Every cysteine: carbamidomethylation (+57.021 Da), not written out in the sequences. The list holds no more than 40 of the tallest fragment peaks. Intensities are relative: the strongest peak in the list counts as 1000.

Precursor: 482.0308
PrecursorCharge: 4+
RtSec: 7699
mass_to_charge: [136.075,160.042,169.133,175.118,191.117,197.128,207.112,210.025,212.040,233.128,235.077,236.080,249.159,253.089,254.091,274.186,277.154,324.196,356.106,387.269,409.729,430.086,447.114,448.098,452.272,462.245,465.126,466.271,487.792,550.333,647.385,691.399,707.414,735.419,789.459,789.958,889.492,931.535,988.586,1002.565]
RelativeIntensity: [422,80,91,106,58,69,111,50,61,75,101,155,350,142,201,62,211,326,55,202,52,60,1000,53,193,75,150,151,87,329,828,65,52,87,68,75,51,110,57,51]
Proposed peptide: IYAPVGAHKDLLPYLVR
Certainty: confident, 99%
Modified residues: none
Formula: C92H145N23O22
Mass error: +0.3 ppm
Explained intensity: 51%
Cleavages seen: 9 of 16
Source protein: Bifunctional protein PutA (putA, Q9I5F6)
Protein positions: 467-483
Peaks accounted for:
647.385  y5
136.075  imm Y
249.159  a2
550.333  y4
324.196  y5 2+
277.154  b2
387.269  y3
175.118  y1
169.133  int PV-CO
462.245  int PVGAH
789.958  y14 2+ isotope
197.128  int PV
789.459  y14 2+
691.399  y12 2+
274.186  y2
988.586  y8

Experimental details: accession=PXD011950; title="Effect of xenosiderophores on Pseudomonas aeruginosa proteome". Sample source (organism): Pseudomonas aeruginosa PAO1. The proteins underwent trypsin digestion. Instrument for these spectra: Q Exactive.